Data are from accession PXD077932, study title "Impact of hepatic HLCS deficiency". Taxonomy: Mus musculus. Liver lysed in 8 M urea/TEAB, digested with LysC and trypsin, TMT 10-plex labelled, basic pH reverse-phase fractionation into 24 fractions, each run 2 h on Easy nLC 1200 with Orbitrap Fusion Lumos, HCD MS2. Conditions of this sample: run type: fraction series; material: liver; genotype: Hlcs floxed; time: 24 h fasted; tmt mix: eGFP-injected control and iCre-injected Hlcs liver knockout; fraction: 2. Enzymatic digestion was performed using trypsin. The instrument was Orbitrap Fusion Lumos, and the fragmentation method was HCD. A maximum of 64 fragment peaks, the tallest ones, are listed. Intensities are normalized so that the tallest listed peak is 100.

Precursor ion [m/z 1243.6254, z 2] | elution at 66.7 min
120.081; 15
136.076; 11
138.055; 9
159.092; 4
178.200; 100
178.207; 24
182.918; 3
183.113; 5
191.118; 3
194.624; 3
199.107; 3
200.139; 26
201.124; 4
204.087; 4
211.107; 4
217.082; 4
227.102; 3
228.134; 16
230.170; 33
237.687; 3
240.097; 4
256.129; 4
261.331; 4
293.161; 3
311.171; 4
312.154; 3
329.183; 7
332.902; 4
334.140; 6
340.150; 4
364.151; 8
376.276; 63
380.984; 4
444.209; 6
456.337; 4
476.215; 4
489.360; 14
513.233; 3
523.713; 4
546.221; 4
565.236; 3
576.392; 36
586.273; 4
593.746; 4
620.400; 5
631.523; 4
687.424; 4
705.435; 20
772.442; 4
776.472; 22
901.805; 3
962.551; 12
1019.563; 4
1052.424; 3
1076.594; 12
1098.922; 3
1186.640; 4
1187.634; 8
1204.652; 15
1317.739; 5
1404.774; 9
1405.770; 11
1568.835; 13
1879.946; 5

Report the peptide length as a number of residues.
Peptide length = 19 residues.

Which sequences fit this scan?
NITDFAEQYSIQNWAESIK(tmt) - 99%

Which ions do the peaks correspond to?
376.276 → y1
489.360 → y2
576.392 → y3
705.435 → y4
776.472 → y5
962.551 → y6
1076.594 → y7
1204.652 → y8
1317.739 → y9
1404.774 → y10
228.134 → b2
329.183 → b3
444.209 → b4
687.424 → y4-H2O
1186.640 → y8-H2O
1187.634 → y8-NH3
211.107 → b2-NH3
311.171 → b3-H2O
312.154 → b3-NH3
200.139 → a2
183.113 → internal-SI-H2O
201.124 → internal-SI
217.082 → internal-TD
334.140 → internal-DFA
364.151 → internal-TDF
476.215 → internal-FAEQ
120.081 → immonium F
136.076 → immonium Y
159.092 → immonium W
230.170 → tag ion
1405.770 → y10 iso1

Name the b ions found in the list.
b2, b3 and b4.

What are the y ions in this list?
y1, y2, y3, y4, y5, y6, y7, y8, y9 and y10.

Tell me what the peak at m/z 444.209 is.
m/z 444.209 is due to b4, that is, the first 4 residues (NITD), charge 1+.